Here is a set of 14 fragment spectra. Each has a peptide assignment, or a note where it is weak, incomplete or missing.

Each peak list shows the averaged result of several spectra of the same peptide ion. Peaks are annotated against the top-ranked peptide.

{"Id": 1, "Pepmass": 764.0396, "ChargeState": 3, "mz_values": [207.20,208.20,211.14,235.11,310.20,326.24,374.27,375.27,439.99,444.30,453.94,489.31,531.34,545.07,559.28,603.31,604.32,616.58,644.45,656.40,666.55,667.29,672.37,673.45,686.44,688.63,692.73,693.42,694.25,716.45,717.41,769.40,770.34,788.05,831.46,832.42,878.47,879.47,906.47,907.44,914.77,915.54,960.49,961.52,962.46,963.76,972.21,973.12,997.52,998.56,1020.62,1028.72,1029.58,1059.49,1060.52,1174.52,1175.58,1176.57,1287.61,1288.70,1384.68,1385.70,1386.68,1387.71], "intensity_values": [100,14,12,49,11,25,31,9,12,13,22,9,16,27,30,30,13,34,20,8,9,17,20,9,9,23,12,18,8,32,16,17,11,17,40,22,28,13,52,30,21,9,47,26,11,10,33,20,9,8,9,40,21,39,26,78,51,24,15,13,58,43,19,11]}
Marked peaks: {"374.27": "y3", "489.31": "y4", "603.31": "y5", "716.45": "y6", "831.46": "y7", "960.49": "y8", "1059.49": "y9", "1174.52": "y10", "1287.61": "y11", "644.45": "y11(2+)", "1384.68": "y12", "692.73": "y12(2+)", "1028.72": "y18(2+)", "235.11": "b2", "769.40": "b7", "906.47": "b8", "453.94": "b8(2+)", "559.28": "b10(2+)", "616.58": "b11(2+)", "788.05": "b14(2+)", "207.20": "a2", "326.24": "a3", "878.47": "a8", "375.27": "y3 isotope", "604.32": "y5 isotope", "717.41": "y6 isotope", "832.42": "y7 isotope", "907.44": "b8 isotope", "961.52": "y8 isotope", "1060.52": "y9 isotope", "1175.58": "y10 isotope", "1288.70": "y11 isotope", "1385.70": "y12 isotope"}
Sequence: SFL[+6.0201]DKDGHPIDVEDINDQAR (0.99)
Elemental formula: C91[13C]6H150N28O36
Cleavages seen: 12 of 19
Organism: Escherichia coli

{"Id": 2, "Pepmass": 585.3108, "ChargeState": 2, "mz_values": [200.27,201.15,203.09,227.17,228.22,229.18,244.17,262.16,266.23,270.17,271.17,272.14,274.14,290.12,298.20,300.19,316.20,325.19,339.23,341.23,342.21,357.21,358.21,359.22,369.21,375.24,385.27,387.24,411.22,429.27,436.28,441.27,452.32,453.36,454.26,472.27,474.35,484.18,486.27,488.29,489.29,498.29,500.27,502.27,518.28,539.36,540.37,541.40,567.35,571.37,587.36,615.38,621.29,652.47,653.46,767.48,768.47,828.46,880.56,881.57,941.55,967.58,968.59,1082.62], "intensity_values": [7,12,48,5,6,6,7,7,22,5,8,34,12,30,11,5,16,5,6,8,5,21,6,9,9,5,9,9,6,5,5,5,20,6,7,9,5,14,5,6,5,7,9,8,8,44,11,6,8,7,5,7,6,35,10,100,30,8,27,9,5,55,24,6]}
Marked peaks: {"266.23": "y2", "452.32": "y3", "539.36": "y4", "652.47": "y5", "767.48": "y6", "880.56": "y7", "967.58": "y8", "1082.62": "y9", "203.09": "b2", "290.12": "b3", "518.28": "b5", "272.14": "b3-H2O", "385.27": "b4-H2O", "500.27": "b5-H2O", "262.16": "a3", "375.24": "a4", "453.36": "y3 isotope", "540.37": "y4 isotope", "653.46": "y5 isotope", "768.47": "y6 isotope", "881.57": "y7 isotope", "968.59": "y8 isotope"}
Sequence: SDSLDISWL[+6.0201]K (0.99)
Elemental formula: C46[13C]6H82N12O18
Cleavages seen: 8 of 9
Organism: Escherichia coli

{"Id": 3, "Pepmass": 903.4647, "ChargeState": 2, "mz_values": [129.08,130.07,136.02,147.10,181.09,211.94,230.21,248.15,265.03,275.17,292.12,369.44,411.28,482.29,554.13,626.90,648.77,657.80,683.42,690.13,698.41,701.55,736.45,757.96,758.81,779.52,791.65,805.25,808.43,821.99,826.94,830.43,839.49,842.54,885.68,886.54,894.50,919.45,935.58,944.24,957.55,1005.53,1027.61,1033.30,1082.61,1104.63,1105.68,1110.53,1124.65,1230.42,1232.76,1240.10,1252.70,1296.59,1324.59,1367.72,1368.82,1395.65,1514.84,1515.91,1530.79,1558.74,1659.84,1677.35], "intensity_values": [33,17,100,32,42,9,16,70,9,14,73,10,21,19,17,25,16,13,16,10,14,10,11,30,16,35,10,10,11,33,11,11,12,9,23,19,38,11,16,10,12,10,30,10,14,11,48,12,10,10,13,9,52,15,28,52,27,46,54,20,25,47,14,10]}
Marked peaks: {"147.10": "y1", "248.15": "y2", "482.29": "y4", "779.52": "y7", "935.58": "y8", "1105.68": "y10", "1252.70": "y11", "626.90": "y11(2+)", "1367.72": "y12", "1514.84": "y13", "757.96": "y13(2+)", "821.99": "y14(2+)", "292.12": "b2", "554.13": "b4", "1027.61": "b8", "1124.65": "b9", "1324.59": "b11", "1395.65": "b12", "698.41": "b12(2+)", "1558.74": "b13", "1659.84": "b14", "830.43": "b14(2+)", "129.08": "y1-H2O", "230.21": "y2-H2O", "275.17": "b2-NH3", "1530.79": "a13", "411.28": "y3 or a3", "894.50": "parent-H2O(2+)", "1368.82": "y12 isotope", "1515.91": "y13 isotope"}
Sequence: YQFDFGLRPSIAYTK (0.99)
Elemental formula: C86H124N20O23
Cleavages seen: 12 of 14
Organism: Escherichia coli

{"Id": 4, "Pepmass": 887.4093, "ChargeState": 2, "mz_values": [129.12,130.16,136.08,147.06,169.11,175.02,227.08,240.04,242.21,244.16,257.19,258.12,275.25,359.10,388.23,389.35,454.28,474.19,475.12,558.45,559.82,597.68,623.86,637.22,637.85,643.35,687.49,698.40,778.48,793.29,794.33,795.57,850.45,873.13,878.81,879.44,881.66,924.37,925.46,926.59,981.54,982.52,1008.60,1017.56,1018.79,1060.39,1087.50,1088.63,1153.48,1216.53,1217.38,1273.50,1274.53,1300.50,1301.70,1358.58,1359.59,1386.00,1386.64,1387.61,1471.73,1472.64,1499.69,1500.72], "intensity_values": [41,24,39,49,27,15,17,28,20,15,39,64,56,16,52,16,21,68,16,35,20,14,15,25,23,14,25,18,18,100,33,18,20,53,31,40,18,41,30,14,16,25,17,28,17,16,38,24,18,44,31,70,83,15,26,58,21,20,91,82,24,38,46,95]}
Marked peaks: {"147.06": "y1", "275.25": "y2", "388.23": "y3", "558.45": "y5", "687.49": "y6", "850.45": "y7", "981.54": "y8", "1153.48": "y10", "244.16": "b2", "359.10": "b3", "474.19": "b4", "793.29": "b7", "924.37": "b8", "1087.50": "b9", "1216.53": "b10", "1273.50": "b11", "1386.64": "b12", "1499.69": "b13", "129.12": "y1-H2O", "257.19": "y2-H2O", "227.08": "b2-NH3", "1471.73": "a13", "878.81": "parent-H2O(2+)", "136.08": "immonium Y", "389.35": "y3 isotope", "475.12": "b4 isotope", "794.33": "b7 isotope", "925.46": "b8 isotope", "1088.63": "b9 isotope", "1217.38": "b10 isotope", "1387.61": "b12 isotope"}
Sequence: SRDDFGDMYEGLLQK (0.99)
Elemental formula: C76H116N20O27S
Cleavages seen: 12 of 14
Organism: Escherichia coli

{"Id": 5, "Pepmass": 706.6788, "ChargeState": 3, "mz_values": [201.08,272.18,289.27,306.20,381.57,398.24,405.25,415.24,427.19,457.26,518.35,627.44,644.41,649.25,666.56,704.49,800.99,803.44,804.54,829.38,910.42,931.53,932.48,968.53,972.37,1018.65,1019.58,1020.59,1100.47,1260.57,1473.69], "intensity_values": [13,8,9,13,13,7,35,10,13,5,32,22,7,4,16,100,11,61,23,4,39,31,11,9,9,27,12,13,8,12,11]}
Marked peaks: {"306.20": "y2", "405.25": "y3", "518.35": "y4", "704.49": "y5", "803.44": "y6", "931.53": "y7", "1018.65": "y8", "427.19": "b4", "627.44": "b6", "1100.47": "b10", "800.99": "b14(2+)", "457.26": "y7-H2O(2+)", "1473.69": "y12-H2O", "649.25": "b12-H2O(2+)", "972.37": "b9 or b17(2+)", "804.54": "y6 isotope", "932.48": "y7 isotope", "1019.58": "y8 isotope"}
Sequence: SPQNSIQGC[+57.0215]QSQVWIVMR (0.99)
Elemental formula: C89H144N28O28S2
Cleavages seen: 9 of 17
Organism: Escherichia coli

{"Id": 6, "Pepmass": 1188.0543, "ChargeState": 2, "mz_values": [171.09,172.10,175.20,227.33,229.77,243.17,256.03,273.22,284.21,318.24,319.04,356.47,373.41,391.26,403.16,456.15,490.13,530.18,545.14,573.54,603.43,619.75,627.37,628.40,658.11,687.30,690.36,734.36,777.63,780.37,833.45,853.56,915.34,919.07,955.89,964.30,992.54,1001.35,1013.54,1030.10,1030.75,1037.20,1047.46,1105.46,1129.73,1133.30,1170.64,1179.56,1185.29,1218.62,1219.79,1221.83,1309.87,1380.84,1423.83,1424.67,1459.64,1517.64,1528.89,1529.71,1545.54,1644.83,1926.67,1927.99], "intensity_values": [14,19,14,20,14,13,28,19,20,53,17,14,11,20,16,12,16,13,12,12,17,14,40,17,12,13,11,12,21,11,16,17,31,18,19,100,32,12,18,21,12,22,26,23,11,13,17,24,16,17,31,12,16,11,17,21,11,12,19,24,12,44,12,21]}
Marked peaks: {"175.20": "y1", "391.26": "y3", "490.13": "y4", "603.43": "y5", "1047.46": "y9", "1528.89": "y13", "915.34": "y15(2+)", "964.30": "y16(2+)", "171.09": "b2", "318.24": "b3", "1129.73": "y19-H2O(2+)"}
Sequence: VAFMPWN[+0.9840]GYNFEDSILVSER (0.55); or VAFMPWNGYN[+0.9840]FEDSILVSER (0.45)
Localization is not certain.
Organism: Escherichia coli

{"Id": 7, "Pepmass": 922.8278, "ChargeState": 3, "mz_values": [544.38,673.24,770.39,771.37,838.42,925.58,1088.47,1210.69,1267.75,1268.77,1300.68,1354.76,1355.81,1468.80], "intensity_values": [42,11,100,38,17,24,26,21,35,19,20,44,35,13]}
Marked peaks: {"1210.69": "y12", "1267.75": "y13", "1354.76": "y14", "770.39": "b7", "544.38": "b10(2+)", "771.37": "b7 isotope", "1268.77": "y13 isotope", "1355.81": "y14 isotope"}
Sequence: SHLMSDVPYGVLLSGGL[+6.0201]DSSIISAITK (0.60)

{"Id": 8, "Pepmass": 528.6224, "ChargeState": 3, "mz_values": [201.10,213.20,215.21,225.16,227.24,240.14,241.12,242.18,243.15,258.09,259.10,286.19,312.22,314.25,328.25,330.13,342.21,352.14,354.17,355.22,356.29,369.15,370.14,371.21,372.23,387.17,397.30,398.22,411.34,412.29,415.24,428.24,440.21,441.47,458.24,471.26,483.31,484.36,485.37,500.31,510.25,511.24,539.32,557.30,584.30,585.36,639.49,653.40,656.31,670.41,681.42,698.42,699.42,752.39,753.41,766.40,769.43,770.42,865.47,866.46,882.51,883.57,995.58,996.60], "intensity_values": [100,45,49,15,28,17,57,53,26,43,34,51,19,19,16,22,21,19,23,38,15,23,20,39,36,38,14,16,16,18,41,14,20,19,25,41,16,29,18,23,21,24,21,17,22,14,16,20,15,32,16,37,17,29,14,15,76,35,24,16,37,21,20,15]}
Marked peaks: {"213.20": "b2", "342.21": "b3", "471.26": "b4", "584.30": "b5", "698.42": "b6", "769.43": "b7", "882.51": "b8", "995.58": "b9", "330.13": "y3-H2O", "458.24": "y4-H2O", "314.25": "a3", "699.42": "b6 isotope", "770.42": "b7 isotope", "883.57": "b8 isotope", "996.60": "b9 isotope"}
Sequence: VLEELNALLLQEEA (0.99)
Elemental formula: C70H118N16O25
Cleavages seen: 8 of 13
Organism: Escherichia coli

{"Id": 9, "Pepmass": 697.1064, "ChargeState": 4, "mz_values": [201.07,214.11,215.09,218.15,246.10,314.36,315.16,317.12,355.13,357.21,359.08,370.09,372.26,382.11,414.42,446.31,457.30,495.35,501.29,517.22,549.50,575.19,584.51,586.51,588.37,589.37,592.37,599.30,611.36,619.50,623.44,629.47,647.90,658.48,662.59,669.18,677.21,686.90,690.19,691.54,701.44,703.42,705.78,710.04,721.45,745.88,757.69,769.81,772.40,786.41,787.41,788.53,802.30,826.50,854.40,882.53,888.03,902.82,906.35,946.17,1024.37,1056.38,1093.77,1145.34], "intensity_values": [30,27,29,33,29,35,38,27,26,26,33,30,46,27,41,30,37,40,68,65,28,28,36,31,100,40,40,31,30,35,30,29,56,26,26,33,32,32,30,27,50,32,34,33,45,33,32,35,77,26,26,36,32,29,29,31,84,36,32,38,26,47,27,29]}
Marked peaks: {"246.10": "y2", "317.12": "y3", "446.31": "y4", "517.22": "y5", "588.37": "y6", "701.44": "y7", "772.40": "y8", "315.16": "b4", "495.35": "b6-H2O", "589.37": "y6 isotope"}
Sequence: SGGLVVN[+0.9840]DIAQLAGMSEQEIALAAEAAR (0.90)
Elemental formula: C117H197N33O43S
Cleavages seen: 8 of 27
Organism: Escherichia coli

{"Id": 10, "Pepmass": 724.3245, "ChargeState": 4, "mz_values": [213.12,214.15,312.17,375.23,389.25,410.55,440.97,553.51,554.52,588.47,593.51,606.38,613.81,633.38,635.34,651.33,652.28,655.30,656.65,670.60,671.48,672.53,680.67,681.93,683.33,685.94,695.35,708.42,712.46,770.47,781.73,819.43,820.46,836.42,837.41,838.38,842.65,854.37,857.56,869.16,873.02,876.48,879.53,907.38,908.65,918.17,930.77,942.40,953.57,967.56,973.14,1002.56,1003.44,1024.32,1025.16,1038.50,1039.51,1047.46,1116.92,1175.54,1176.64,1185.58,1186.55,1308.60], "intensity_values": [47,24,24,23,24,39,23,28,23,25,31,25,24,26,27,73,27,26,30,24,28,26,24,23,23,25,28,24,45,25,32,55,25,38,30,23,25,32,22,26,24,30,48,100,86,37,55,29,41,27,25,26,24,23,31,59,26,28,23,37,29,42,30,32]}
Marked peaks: {"213.12": "y3(2+)", "651.33": "y5", "836.42": "y7", "907.38": "y8", "1038.50": "y9", "1185.58": "y10", "593.51": "y10(2+)", "1116.92": "y19(2+)", "633.38": "y5-H2O", "819.43": "y7-NH3", "635.34": "a8", "652.28": "y5 isotope", "820.46": "y7-NH3 isotope", "1039.51": "y9 isotope", "1186.55": "y10 isotope"}
Sequence: SSGGGAVFHDLGN[+0.9840]TC[+57.0215]FTFMAGKPEYDK (0.90)
Elemental formula: C127H184N32O42S2
Cleavages seen: 7 of 26
Organism: Escherichia coli

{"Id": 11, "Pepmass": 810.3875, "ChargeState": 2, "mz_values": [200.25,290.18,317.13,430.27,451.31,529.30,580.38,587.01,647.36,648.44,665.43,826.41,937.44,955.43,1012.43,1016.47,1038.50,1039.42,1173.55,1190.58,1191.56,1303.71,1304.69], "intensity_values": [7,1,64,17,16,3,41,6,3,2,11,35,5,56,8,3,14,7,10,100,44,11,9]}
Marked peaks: {"451.31": "y3", "580.38": "y4", "826.41": "y6", "955.43": "y7", "1303.71": "y10", "317.13": "b3", "665.43": "b6", "937.44": "y7-H2O", "1038.50": "y8-H2O", "647.36": "b6-H2O", "1012.43": "a9", "1304.69": "y10 isotope"}
Sequence: SDNL[+6.0201]KTEMDEYIR (0.90)
Elemental formula: C61[13C]6H108N18O26S
Cleavages seen: 5 of 12
Organism: Escherichia coli

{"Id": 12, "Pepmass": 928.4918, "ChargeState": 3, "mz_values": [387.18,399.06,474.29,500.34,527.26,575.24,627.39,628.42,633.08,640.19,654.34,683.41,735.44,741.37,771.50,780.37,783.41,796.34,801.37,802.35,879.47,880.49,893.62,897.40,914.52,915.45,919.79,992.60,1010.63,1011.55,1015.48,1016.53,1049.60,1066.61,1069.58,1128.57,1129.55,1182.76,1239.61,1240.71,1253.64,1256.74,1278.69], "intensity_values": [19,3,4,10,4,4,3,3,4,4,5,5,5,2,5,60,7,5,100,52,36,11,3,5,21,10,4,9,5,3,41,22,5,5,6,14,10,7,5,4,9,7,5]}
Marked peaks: {"801.37": "y7", "914.52": "y8", "1015.48": "y9", "1128.57": "y10", "1256.74": "y11", "387.18": "b4", "500.34": "b5", "1069.58": "b11", "783.41": "y7-H2O", "897.40": "y8-NH3", "1239.61": "y11-NH3", "654.34": "b7-NH3", "1278.69": "b13-NH3", "802.35": "y7 isotope", "915.45": "y8 isotope", "1016.53": "y9 isotope", "1129.55": "y10 isotope", "1240.71": "y11-NH3 isotope"}
Sequence: SSVILGNVGNQLLTMQITLPADDQQK (0.90)
Elemental formula: C119H203N33O41S
Cleavages seen: 8 of 25
Organism: Escherichia coli

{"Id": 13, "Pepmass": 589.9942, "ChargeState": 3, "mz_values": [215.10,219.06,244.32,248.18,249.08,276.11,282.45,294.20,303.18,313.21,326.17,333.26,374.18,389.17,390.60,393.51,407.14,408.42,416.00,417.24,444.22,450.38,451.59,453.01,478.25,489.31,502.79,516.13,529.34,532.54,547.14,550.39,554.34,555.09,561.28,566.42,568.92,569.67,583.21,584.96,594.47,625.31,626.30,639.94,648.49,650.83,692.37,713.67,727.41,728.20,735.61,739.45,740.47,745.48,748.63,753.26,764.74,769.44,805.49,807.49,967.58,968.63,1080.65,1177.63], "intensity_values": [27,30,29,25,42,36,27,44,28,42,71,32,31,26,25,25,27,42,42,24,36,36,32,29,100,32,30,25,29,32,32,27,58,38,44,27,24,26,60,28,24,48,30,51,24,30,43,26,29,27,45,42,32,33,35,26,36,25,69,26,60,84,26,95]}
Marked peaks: {"294.20": "y2", "407.14": "y3", "554.34": "y4", "625.31": "y5", "739.45": "y6", "967.58": "y8", "1080.65": "y9", "1177.63": "y10", "478.25": "b4", "303.18": "a3", "313.21": "b3-H2O or y5(2+)"}
Sequence: TTQFIPIDLNAFLFK (0.99)
Elemental formula: C86H130N18O22
Cleavages seen: 9 of 14
Organism: Escherichia coli

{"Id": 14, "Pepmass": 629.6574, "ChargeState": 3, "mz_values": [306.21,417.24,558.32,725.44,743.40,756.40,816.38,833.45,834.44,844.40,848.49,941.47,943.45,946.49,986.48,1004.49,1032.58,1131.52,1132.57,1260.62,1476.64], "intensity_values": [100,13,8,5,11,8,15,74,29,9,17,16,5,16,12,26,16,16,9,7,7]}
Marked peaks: {"306.21": "y2", "833.45": "y7", "417.24": "y7(2+)", "946.49": "y8", "1131.52": "y10", "1476.64": "y14", "756.40": "b8", "941.47": "b10", "816.38": "y7-NH3", "986.48": "y9-NH3", "834.44": "y7 isotope", "1132.57": "y10 isotope"}
Sequence: VVIVGC[+57.0215]GAQGLNQGLN[+0.9840]MR (0.80); or VVIVGC[+57.0215]GAQGLN[+0.9840]QGLNMR (0.10)
Localization is not certain.
Organism: Escherichia coli

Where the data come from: The sample analysed here came from Escherichia coli. Which fragmentation method? HCD. Fragment masses are of low resolution, good to about 0.5 m/z.